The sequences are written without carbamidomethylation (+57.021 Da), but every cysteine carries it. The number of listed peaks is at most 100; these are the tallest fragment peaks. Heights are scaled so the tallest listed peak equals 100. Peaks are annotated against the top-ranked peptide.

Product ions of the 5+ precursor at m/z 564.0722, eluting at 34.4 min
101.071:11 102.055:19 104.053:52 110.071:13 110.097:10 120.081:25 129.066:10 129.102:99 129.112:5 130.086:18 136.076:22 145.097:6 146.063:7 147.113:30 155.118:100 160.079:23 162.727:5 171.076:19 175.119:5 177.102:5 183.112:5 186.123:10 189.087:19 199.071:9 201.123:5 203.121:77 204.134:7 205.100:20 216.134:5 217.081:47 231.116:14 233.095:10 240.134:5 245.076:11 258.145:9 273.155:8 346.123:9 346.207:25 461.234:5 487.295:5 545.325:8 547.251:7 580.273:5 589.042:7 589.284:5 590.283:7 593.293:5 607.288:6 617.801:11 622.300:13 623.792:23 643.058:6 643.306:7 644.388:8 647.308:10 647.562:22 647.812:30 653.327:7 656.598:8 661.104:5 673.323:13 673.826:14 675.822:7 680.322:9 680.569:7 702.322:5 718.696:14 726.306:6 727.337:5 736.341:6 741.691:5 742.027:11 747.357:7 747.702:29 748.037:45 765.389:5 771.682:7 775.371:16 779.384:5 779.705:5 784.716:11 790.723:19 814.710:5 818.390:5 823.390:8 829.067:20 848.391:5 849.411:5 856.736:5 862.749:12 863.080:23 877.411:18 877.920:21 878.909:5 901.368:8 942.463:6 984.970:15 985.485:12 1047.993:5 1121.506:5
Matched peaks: {"y1 +K": 147.113, "y3 +AQ": 346.207, "y4 +D": 461.234, "y5 +E": 590.283, "y6 +H": 727.337, "y9++ +FER": 580.273, "y10++ +S": 623.792, "y11++ +V": 673.323, "y13++ +GF": 775.371, "y15++ +GF": 877.411, "y17++ +SK": 984.970, "y19+++ +GK": 718.696, "y20+++ +S": 747.702, "y21+++ +E": 790.723, "y22+++ +D": 829.067, "y23+++ +T": 862.749, "b2 +VM": 231.116, "b8": 848.391, "b14++": 736.341, "y1-H2O": 129.102, "y1-NH3": 130.086, "y2-NH3": 258.145, "a2": 203.121, "SGK internal": 273.155, "TDE internal": 346.123, "imm. Q": 101.071, "imm. E": 102.055, "imm. M": 104.053, "imm. H": 110.071, "imm. F": 120.081, "imm. R": 129.112, "y11++ iso1": 673.826, "y20+++ iso1": 748.037, "y23+++ iso1": 863.080, "y15++ iso1": 877.920}
Best candidate: VMTDESGKSKGFGFVSFERHEDAQK - 0.99
Chemical formula: C122H186N34O41S | Theoretical neutral mass: 2815.3235 Da | Share of listed intensity explained: 51% | Cleavages seen: 16 of 24

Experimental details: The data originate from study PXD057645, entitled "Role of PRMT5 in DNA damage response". The sample material stems from Homo sapiens. Sample conditions: treatment: untreated. Protein cleavage by trypsin. Measured on Orbitrap Exploris 240 (HCD).